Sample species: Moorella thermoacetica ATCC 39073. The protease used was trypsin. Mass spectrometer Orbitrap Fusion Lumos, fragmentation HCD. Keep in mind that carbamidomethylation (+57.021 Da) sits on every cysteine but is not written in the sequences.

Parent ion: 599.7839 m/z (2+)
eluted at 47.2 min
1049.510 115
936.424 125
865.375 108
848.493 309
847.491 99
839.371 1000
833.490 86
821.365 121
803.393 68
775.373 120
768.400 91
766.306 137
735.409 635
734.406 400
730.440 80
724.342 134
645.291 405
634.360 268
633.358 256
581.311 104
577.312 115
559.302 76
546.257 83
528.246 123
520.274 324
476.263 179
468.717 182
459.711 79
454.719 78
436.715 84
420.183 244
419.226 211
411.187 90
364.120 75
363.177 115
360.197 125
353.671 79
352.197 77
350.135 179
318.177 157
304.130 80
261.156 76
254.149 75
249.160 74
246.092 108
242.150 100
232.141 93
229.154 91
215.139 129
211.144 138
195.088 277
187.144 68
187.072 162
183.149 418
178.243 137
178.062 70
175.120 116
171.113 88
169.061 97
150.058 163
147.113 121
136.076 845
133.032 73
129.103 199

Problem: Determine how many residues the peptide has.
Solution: The peptide has 11 residues.

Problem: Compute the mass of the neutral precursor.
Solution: Take the m/z, subtract 1.00728, multiply what remains by 2, and you get 1197.553 Da.

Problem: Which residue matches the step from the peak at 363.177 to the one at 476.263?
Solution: The separation is 113.086, consistent with leucine or isoleucine (L/I) at residue mass 113.084.

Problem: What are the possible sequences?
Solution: GHPALTM[+15.9949]DPIM
Confidence in the match: confident, 99%
Competing matches: none found

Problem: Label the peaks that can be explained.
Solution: {"150.058": "y1", "360.197": "y3", "195.088": "b2", "363.177": "b4", "476.263": "b5", "577.312": "b6", "724.342": "b7", "839.371": "b8", "936.424": "b9", "468.717": "b9++", "1049.510": "b10", "559.302": "b6-H2O", "353.671": "b7-H2O++", "775.373": "b8-CH4SO", "821.365": "b8-H2O", "411.187": "b8-H2O++", "459.711": "b9-H2O++", "364.120": "int TM[+15.9949]D", "645.291": "int PALTM[+15.9949]D"}
Looks chimeric with: EGYLTLTTGNK/2 at m/z 598.81, with y1 147.113, b2 187.072, y2 261.156, y3 318.177, b3 350.135, y4 419.226, y5 520.274, y6 633.358, y7 734.406, y8 847.491